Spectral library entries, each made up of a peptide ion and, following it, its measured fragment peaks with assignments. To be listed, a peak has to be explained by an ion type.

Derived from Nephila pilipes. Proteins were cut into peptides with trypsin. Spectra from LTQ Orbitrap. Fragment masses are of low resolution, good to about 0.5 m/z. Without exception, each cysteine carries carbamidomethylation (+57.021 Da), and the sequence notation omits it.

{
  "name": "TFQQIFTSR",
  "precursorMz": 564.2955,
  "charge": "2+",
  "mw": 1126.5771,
  "mz_array": [221.1,262.2,363.4,377.1,431.2,440.4,492.3,505.1,510.2,513.9,590.3,600.5,618.3,623.4,751.4,765.4,866.4,879.6,880.5],
  "intensity_array": [22,8,22,5,30,55,4,11,100,10,7,18,32,29,54,16,6,68,10],
  "annotation": ["a2","y2","y3","b3","y7-H2O^2","y7^2","y4-H2O","b4","y4","y8^2","a5","b5-H2O","b5","y5","y6","b6","b7","y7","y7 M+1"]
}
Conf.: 99%

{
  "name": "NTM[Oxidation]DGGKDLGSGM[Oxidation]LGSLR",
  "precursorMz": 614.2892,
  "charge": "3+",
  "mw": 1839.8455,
  "mz_array": [357.2,375.1,432.3,447.2,465.9,494.9,545.3,673.5,720.2,733.8,739.8,749.5,777.8,804.3,813.6,835.2,893.5,1363.7,1409.6],
  "intensity_array": [43,15,58,6,11,12,17,5,7,6,7,15,10,9,100,22,26,28,24],
  "annotation": ["y3-H2O","y3","y4","y9^2","b9-H2O^2","y10-H2O^2 or b10-NH3^2","y5","y14-H2O^2","b7","b15^2","y15^2","y7","b16^2","y16-H2O^2","y16^2","b8","y9","y14","b14"]
}
Conf.: 99%

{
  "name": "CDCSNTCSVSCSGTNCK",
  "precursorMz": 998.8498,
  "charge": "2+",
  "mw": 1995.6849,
  "mz_array": [421.3,436.1,522.3,579.3,619.2,637.1,666.3,720.1,721.2,738.1,808.3,826.3,861.4,881.3,895.4,898.4,913.3,967.2,1012.4,1066.2,1081.5,1084.2,1099.5,1153.2,1259.3,1313.2,1331.3,1342.4,1360.5,1400.3,1418.3,1543.4,1561.3,1672.4,1690.4,1703.5],
  "intensity_array": [4,3,3,7,3,3,15,4,7,3,4,16,14,7,9,4,100,10,6,43,3,15,26,7,22,9,5,3,19,4,4,4,9,5,4,9],
  "annotation": ["y3","b3","y4","y5","b5-H2O","b5","y6","b6-H2O","b6-NH3","b6","y7-H2O","y7","y15^2","b7-NH3","y8-H2O","b7","y8","b8-H2O","y9","b9-H2O","y10-H2O","b9","y10","b10-H2O","y11","b11-H2O","b11","y12-H2O","y12","b12-H2O","b12","y14-H2O","y14","b15-H2O","b15","y15-H2O"]
}
Conf.: 98%

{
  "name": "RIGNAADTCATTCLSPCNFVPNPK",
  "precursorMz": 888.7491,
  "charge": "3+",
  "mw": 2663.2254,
  "mz_array": [455.2,537.0,554.3,580.2,744.4,753.5,788.1,853.5,1030.5,1055.9,1072.5,1096.7,1105.6,1131.4,1154.1,1159.5,1160.7,1210.9,1272.5,1432.5,1505.5,1592.6],
  "intensity_array": [24,9,6,3,12,8,17,2,2,8,37,51,100,2,3,13,3,13,4,3,7,28],
  "annotation": ["y4","y9^2","y5","y10^2","b14-H2O^2","b14^2","b15-H2O^2","y15^2","b10","b19^2","y9","b20-H2O^2","b20^2","b11","b21^2","y10","y10 M+1","b22^2","y11","y12","b14","b15"]
}
Conf.: 99%